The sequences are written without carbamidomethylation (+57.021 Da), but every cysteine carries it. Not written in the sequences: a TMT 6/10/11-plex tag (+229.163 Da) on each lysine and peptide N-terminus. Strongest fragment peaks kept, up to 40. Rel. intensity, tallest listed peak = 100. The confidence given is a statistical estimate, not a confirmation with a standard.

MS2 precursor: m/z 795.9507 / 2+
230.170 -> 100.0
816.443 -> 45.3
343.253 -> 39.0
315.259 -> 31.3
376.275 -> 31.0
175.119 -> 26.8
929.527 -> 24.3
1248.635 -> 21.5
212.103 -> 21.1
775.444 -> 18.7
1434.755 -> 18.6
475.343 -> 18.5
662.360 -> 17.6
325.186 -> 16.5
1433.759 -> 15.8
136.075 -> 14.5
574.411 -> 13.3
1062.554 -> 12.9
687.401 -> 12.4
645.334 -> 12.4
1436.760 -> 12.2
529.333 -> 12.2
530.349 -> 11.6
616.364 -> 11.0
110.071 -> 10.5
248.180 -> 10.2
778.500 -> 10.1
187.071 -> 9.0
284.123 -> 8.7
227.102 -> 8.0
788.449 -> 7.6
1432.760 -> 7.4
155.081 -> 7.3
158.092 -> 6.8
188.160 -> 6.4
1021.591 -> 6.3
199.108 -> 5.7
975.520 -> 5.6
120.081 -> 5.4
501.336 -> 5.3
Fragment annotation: 136.075 (imm Y), 158.092 (y1-17), 175.119 (y1), 212.103 (int PN), 230.170 (intact tag), 315.259 (a1), 325.186 (int IPN), 343.253 (b1), 501.336 (a2), 529.333 (b2), 616.364 (b3), 645.334 (y5-17), 662.360 (y5), 687.401 (b4), 775.444 (y6), 788.449 (a5), 816.443 (b5), 929.527 (b6), 975.520 (y8), 1062.554 (y9), 1248.635 (y10)
Putative peptide: LWSAEIPNLYR
Match probability: 45%
Alternative assignments: LWSAEIPNIYR - 45%
Leucine and isoleucine cannot be told apart here.
Observed mass: 1589.887 Da

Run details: The digesting enzyme was trypsin.